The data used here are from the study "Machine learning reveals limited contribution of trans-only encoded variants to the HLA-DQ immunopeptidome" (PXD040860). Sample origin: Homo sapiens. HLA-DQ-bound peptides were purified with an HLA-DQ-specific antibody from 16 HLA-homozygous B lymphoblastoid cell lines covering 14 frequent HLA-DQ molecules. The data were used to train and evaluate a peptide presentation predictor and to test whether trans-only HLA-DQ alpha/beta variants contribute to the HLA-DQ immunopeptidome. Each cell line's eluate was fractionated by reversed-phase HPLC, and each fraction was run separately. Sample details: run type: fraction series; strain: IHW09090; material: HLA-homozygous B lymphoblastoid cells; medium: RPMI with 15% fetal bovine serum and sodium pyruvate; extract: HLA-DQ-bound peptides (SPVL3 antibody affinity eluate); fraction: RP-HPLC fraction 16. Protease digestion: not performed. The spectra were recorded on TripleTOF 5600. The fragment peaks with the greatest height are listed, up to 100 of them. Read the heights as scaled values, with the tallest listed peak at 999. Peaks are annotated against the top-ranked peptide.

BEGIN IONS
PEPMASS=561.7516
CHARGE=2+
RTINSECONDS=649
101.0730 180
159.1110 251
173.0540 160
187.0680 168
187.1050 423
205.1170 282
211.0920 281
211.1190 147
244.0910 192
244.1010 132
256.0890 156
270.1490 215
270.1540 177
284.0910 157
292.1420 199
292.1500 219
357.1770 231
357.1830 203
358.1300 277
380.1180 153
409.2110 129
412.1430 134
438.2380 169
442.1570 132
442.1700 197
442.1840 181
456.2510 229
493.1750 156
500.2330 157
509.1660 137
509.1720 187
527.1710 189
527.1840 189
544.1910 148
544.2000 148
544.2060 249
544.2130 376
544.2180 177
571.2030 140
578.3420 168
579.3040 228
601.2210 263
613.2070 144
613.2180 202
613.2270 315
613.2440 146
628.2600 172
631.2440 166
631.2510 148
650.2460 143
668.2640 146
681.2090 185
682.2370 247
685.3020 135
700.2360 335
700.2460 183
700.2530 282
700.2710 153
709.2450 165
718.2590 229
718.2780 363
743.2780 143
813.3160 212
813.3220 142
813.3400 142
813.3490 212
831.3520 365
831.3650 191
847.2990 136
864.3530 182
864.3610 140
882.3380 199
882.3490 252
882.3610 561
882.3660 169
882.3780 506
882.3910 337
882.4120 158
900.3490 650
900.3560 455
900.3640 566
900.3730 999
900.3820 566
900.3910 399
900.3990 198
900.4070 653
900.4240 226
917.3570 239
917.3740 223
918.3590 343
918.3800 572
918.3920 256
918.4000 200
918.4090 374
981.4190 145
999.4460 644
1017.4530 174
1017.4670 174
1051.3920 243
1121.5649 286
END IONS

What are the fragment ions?
y2 at 205.1170, y3 at 292.1500, y6 at 579.3040, b2 at 173.0540, b4 at 358.1300, b6 at 544.2000, b7 at 631.2440, b8 at 718.2590, b9 at 831.3520, b10 at 918.3800, b11 at 1017.4530, y2-H2O at 187.1050, b3-NH3 at 284.0910, b6-NH3 at 527.1710, b7-H2O at 613.2180, b8-H2O at 700.2530, b9-H2O at 813.3400, b10-H2O at 900.3730, b11-H2O at 999.4460, internal GGE at 244.0910

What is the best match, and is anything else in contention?
GDQGGESSLSVS
Estimated probability: 0.99

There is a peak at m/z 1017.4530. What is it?
The identity of the m/z 1017.4530 peak is b11: the first 11 residues (GDQGGESSLSV), charge 1+.

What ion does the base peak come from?
m/z 900.3730: b10-H2O, the first 10 residues (GDQGGESSLS), charge 1+ after loss of water.

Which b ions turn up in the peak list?
b2, b4, b6, b7, b8, b9, b10 and b11.